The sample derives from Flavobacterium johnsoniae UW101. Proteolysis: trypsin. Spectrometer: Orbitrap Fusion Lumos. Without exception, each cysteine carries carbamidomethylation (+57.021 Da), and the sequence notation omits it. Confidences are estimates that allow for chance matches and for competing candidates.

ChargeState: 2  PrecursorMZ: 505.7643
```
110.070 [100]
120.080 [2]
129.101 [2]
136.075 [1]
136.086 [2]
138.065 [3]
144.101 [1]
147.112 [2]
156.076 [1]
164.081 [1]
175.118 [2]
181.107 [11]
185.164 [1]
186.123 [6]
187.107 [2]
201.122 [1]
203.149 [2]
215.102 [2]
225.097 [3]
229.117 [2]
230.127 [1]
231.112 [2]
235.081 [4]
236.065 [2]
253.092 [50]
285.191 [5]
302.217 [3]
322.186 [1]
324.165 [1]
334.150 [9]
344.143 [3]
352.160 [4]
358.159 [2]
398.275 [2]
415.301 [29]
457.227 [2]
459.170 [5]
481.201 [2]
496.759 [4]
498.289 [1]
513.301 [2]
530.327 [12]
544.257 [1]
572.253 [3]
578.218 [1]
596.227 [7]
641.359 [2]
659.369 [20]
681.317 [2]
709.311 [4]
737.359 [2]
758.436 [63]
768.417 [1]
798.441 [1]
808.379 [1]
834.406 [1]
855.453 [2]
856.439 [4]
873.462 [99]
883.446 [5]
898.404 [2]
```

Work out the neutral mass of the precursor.
Mass (neutral) 1009.514 Da, computed as (m/z − 1.00728) × 2.

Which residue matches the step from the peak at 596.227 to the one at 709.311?
Subtraction gives 113.084, which matches the residue mass of leucine or isoleucine (L/I) (113.084).

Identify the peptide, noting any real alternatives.
1) HDVEDLVR[Dimethyl] - good, 90%

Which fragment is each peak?
imm. H 110.070
y7 873.462
y6 758.436
b2 253.092
y3 415.301
y5 659.369
y4 530.327
b3-18 334.150
b5 596.227
y1-17 186.123
DVED internal 459.170
y2-17 285.191
parent-18^2+ 496.759
b2-18 235.081
b6 709.311
b3 352.160
y7-17 856.439
DVE internal 344.143
y2 302.217
a2 225.097
VEDL internal 457.227
y1 203.149
DV-28 internal 187.107
y7-18 855.453
b4 481.201
EDL internal 358.159
VE internal 229.117
a6 681.317
y5-18 641.359
y4-17 513.301
y3-17 398.275
DV internal 215.102
VE-28 internal 201.122
b5-18 578.218
b7 808.379
a3 324.165

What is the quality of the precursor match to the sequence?
Error in ppm: -5.2 (calculated m/z 505.7669).